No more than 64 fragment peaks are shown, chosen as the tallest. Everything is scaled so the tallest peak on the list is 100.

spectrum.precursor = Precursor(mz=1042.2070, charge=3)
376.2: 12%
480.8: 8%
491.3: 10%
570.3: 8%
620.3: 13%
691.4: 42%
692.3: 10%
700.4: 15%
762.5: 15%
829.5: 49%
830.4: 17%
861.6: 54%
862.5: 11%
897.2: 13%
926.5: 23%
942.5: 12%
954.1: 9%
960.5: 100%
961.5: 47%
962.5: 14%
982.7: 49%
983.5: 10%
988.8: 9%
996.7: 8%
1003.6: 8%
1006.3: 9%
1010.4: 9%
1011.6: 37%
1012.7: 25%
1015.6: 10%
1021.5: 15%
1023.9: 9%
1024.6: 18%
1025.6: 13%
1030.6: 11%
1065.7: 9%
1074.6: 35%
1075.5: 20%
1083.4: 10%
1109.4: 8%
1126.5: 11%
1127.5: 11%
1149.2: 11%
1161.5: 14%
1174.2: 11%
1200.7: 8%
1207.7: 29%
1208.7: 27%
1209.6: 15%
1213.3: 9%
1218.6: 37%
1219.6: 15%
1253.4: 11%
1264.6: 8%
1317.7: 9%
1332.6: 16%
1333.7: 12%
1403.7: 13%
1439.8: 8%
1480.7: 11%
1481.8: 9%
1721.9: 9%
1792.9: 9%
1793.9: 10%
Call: (tmt)-LQTQEPLPAGSEQLANGSNPTAAEDK(tmt) (confidence 99%)
Calculated mass: 3123.6090 Da
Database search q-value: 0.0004
Protein's organism: Mus musculus
Neutral mass: 3123.599 Da
Stretches of unproven order: L1-Q4, L7-A9, S11-E12, Q13-L14, P20-T21
Assignments: {"y1": 376.2, "y2": 491.3, "y3": 620.3, "y4": 691.4, "y5": 762.5, "y7": 960.5, "y7++": 480.8, "y8": 1074.6, "y9": 1161.5, "y10": 1218.6, "y11": 1332.6, "y12": 1403.7, "y22++": 1213.3, "b4": 700.4, "b5": 829.5, "b6": 926.5, "b9": 1207.7, "b10": 1264.6, "b12": 1480.7, "b14": 1721.9, "b14++": 861.6, "b15": 1792.9, "b15++": 897.2, "b16++": 954.1, "b17++": 982.7, "b19++": 1083.4, "b23++": 1253.4, "b24++": 1317.7, "y7-H2O": 942.5, "y10-H2O": 1200.7, "b7-H2O": 1021.5, "y4 M+1": 692.3, "b5 M+1": 830.4, "y7 M+1": 961.5, "y8 M+1": 1075.5, "b9 M+1": 1208.7, "y10 M+1": 1219.6, "y11 M+1": 1333.7, "b12 M+1": 1481.8, "b15 M+1": 1793.9}

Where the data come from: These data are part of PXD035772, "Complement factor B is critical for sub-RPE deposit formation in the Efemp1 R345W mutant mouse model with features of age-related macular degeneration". Taxon: Mus musculus. Cleaved with trypsin. Which instrument and fragmentation? Orbitrap Fusion Lumos and CID. Low-resolution MS/MS; allow 0.5 m/z on fragment masses.